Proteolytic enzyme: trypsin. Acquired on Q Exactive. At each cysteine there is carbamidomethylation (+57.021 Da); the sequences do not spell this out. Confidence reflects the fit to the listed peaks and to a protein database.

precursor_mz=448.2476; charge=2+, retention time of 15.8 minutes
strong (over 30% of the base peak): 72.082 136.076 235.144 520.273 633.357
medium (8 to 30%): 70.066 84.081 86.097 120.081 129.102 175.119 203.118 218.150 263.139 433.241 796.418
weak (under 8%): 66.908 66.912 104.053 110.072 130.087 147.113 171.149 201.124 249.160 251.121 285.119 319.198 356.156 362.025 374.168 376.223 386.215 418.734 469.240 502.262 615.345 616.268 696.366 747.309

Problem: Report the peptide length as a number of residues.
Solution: The peptide has 9 residues.

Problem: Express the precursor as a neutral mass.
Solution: It is 894.481 Da, since (m/z − 1.00728) × 2 gives that value.

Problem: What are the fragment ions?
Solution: 147.113: y1 +K, 218.150: y2 +A, 319.198: y3 +T, 433.241: y5 +GG, 633.357: y7 +LS, 796.418: y8 +Y, 263.139: b2 +VY, 376.223: b3 +L, 520.273: b5 +SG, 129.102: y1-H2O, 130.087: y1-NH3, 201.124: y2-NH3, 615.345: y7-H2O, 502.262: b5-H2O, 235.144: a2, 72.082: imm(V), 84.081: imm(K-NH3), 86.097: imm(L/I), 136.076: imm(Y)

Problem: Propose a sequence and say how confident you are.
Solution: VYLSGGTAK
Assignment confidence: firm, 99%
Also possible: none in contention

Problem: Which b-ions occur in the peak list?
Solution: b2, b3 and b5.

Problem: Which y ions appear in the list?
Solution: y1, y2, y3, y5, y7 and y8.

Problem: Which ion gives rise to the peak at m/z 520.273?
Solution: The peak at m/z 520.273 is the ion b5, which here means the first 5 residues (VYLSG), charge 1+.